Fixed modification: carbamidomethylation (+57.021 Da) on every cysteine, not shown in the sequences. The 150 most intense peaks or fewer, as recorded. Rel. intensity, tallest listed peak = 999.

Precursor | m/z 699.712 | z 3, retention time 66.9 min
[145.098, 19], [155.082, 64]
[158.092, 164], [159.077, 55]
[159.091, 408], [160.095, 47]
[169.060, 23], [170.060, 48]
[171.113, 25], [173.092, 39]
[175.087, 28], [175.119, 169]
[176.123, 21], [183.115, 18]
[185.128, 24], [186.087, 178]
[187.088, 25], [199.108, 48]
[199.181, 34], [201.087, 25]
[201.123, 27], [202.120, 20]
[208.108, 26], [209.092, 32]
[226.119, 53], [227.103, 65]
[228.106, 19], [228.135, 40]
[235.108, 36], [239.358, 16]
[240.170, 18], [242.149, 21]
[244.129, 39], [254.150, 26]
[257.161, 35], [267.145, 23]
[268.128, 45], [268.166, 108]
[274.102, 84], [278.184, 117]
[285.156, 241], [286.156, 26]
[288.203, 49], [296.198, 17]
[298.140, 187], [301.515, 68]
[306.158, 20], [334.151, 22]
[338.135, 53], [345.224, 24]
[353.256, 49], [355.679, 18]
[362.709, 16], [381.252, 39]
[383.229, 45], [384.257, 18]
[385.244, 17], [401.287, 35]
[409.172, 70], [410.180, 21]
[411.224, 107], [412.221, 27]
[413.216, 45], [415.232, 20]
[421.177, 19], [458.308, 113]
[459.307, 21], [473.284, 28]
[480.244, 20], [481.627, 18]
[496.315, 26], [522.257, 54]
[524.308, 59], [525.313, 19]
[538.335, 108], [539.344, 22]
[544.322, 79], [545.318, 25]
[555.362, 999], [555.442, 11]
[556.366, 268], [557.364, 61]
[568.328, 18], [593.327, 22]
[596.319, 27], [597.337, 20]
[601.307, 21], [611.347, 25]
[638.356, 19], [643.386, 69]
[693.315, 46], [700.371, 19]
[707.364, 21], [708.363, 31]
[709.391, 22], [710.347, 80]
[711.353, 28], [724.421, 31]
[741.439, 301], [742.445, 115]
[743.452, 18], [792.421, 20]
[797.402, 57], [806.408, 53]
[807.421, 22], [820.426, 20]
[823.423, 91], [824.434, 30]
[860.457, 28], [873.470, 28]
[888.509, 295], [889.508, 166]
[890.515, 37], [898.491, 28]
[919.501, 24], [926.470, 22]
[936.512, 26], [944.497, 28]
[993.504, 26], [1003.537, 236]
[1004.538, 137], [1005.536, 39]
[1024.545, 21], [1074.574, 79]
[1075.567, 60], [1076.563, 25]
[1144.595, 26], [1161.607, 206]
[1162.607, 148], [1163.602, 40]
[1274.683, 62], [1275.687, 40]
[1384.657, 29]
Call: NAVQPEALLSADFWPGLIR (0.99)
Elemental formula: C97H149N25O27
Monoisotopic mass: 2096.1055 Da
Matched intensity: 78%
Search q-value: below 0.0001
Precursor neutral mass: 2096.114 Da
Explained peaks:
mz,ion
155.082,int PG
158.092,a2
159.077,int SA
159.091,imm. W
160.095,imm. W iso1
169.060,b2-NH3
171.113,int AV
173.092,int EA-CO
175.119,y1
176.123,y1 iso1
185.128,int AL
186.087,b2
199.108,int PE-CO
201.087,int EA
201.123,int LS
209.092,int PE-H2O
226.119,int QP
227.103,int PE
228.106,int PE iso1
228.135,int VQ
257.161,a3
267.145,b3-H2O
268.128,b3-NH3
268.166,int PGL
274.102,int SAD
278.184,y5++
285.156,b3
286.156,b3 iso1
288.203,y2
298.140,int PEA
362.709,y6-NH3++
381.252,int PGLI
384.257,y3-NH3
385.244,int ALLS
401.287,y3
411.224,int PEAL
413.216,b4
458.308,y4
459.307,y4 iso1
524.308,int PEALL
525.313,int PEALL iso1
538.335,y5-NH3
555.362,y5
556.366,y5 iso1
557.364,y5 iso2
693.315,b7-NH3
710.347,b7
711.353,b7 iso1
724.421,y6-NH3
741.439,y6
742.445,y6 iso1
743.452,y6 iso2
806.408,b8-NH3
823.423,b8
824.434,b8 iso1
888.509,y7
889.508,y7 iso1
890.515,y7 iso2
936.512,b9
1003.537,y8
1004.538,y8 iso1
1005.536,y8 iso2
1074.574,y9
1161.607,y10
1162.607,y10 iso1
1163.602,y10 iso2
1274.683,y11
1275.687,y11 iso1

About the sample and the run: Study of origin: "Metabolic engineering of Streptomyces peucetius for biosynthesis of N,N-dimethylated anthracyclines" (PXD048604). Sample organism: Streptomyces peucetius subsp. caesius. The digestion used trypsin. Spectra from Q Exactive HF, fragmentation method HCD.